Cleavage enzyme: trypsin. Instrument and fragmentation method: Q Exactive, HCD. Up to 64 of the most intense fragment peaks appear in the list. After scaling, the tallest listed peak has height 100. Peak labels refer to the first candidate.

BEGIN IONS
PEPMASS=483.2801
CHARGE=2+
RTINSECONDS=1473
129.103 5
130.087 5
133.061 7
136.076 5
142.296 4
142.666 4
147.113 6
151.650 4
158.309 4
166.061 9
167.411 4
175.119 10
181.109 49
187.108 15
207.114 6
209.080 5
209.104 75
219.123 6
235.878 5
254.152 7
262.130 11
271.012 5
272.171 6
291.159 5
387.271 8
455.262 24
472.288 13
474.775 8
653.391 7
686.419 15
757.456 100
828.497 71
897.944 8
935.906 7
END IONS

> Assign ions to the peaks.
mz,ion
757.456,y7
209.104,b2
828.497,y8
181.109,a2
455.262,y4-NH3
686.419,y6
472.288,y4
262.130,b3-H2O
175.119,y1

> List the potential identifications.
  HAATLPSLR	near certain